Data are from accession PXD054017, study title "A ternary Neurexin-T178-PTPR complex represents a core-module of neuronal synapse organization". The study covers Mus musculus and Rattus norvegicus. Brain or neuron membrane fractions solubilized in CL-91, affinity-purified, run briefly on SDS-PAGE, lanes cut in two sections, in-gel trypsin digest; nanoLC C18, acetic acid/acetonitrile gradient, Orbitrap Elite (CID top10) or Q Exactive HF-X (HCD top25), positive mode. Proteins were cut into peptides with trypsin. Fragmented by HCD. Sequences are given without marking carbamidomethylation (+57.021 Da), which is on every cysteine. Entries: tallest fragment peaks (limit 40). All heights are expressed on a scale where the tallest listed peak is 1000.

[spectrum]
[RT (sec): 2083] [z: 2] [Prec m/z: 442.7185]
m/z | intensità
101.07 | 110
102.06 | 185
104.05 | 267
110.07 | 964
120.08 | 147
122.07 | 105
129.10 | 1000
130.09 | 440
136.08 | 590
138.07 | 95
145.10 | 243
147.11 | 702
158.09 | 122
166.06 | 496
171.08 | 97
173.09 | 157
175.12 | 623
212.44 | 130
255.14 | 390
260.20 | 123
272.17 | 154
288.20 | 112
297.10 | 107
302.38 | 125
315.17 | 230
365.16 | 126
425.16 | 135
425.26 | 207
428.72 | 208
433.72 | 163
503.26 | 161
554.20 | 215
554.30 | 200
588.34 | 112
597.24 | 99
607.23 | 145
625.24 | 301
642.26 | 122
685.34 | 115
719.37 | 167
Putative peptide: (fo)-HMQEALK, 0.90
Formula: C37H61N11O12S
Error: +0.3 ppm
Matched intensity: 57%
Source protein: Microtubule-associated protein 1A (Map1a, Q9QYR6)
Location: 683-689
Protein's organism: Mus musculus
Measured neutral mass: 883.422 Da
Residues the ladder does not order: none
Fragment matches:
* 147.11 = y_1
* 260.20 = y_2
* 588.34 = y_5
* 719.37 = y_6
* 166.06 = b_1
* 297.10 = b_2
* 425.16 = b_3
* 554.20 = b_4
* 625.24 = b_5
* 129.10 = y_1-H2O
* 130.09 = y_1-NH3
* 607.23 = b_5-H2O
* 138.07 = a_1
* 597.24 = a_5
* 433.72 = precursor-H2O^2+
* 101.07 = Imm-Q
* 102.06 = Imm-E
* 104.05 = Imm-M
* 110.07 = Imm-H